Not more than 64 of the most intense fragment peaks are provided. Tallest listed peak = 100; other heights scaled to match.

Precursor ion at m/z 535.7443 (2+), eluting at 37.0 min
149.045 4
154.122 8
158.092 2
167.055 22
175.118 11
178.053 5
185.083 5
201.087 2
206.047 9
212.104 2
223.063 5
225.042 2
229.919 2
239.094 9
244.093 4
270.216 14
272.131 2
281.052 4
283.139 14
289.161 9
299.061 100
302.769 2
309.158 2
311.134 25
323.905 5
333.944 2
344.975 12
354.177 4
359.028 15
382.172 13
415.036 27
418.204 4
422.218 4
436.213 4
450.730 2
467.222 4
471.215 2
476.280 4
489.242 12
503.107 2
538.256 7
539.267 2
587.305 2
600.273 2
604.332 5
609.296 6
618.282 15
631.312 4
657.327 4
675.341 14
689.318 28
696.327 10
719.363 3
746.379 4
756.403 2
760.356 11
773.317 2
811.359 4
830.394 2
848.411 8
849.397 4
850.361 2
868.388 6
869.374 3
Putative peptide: [-17.0265]-QGAAAAEAEGGR
Probability: 0.99
Runners-up: nothing close
Modifications: cyclisation to pyroglutamate on the N-terminus | Calculated monoisotopic mass: 1069.4789 Da | Precursor mass error: -4.5 ppm | Intensity explained: 30% | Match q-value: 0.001 | Protein: SAM-dependent MTase RsmB/NOP-type domain-containing protein (CHLRE_50g761447v5, A0A2K3CMR1) | Protein positions: 672-683 | Order not fixed by the main ion series: Q1-A4
Assigned peaks: 175.12 is y1 +R, 289.16 is y3 +GG, 418.20 is y4 +E, 489.24 is y5 +A, 618.28 is y6 +E, 689.32 is y7 +A, 760.36 is y8 +A, 311.13 is b4, 382.17 is b5 +A, 158.09 is y1-NH3, 600.27 is y6-H2O, 212.10 is a3, 283.14 is a4, 354.18 is a5, 244.09 is int EGG

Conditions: Source species: Chlamydomonas reinhardtii. Experimental condition: material: cells; extract: N-terminal peptides enriched by strong cation exchange; mix: wild type (light label) and metacaspase mutant (heavy label). Cleaved with trypsin. The spectra come from Q Exactive HF, and fragmentation was by HCD.